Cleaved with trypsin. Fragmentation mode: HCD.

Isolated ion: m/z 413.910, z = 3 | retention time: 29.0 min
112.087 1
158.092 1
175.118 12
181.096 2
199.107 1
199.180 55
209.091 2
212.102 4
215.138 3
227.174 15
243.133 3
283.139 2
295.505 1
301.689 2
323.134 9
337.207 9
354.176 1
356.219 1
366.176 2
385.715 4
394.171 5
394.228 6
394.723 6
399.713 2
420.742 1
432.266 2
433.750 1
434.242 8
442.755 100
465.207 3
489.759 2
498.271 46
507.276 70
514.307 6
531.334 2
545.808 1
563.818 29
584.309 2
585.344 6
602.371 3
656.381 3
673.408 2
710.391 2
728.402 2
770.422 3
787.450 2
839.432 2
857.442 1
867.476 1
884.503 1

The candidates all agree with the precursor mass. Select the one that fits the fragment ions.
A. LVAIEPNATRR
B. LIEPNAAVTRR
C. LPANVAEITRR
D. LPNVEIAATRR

Choice B, LIEPNAAVTRR. Matched b and y ions per candidate: 3 for A, 15 for B, 3 for C and 3 for D.

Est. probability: 99%
Assigned peaks: 112.09 -> imm(R-NH3); 158.09 -> y1-NH3; 175.12 -> y1; 199.18 -> a2; 212.10 -> internal PN; 215.14 -> internal IE-CO; 227.17 -> b2; 243.13 -> internal IE; 283.14 -> internal PNA; 295.51 -> y8³⁺; 301.69 -> y5²⁺; 337.21 -> y6²⁺; 354.18 -> internal PNAA; 356.22 -> b3; 385.72 -> y7-NH3²⁺; 394.23 -> y7²⁺; 432.27 -> y3; 433.75 -> y8-H2O²⁺; 434.24 -> y8-NH3²⁺; 442.76 -> y8²⁺; 498.27 -> y9-H2O²⁺; 507.28 -> y9²⁺; 514.31 -> y4-NH3; 531.33 -> y4; 563.82 -> y10²⁺; 585.34 -> y5-NH3; 602.37 -> y5; 656.38 -> y6-NH3; 673.41 -> y6; 770.42 -> y7-NH3; 787.45 -> y7; 867.48 -> y8-NH3; 884.50 -> y8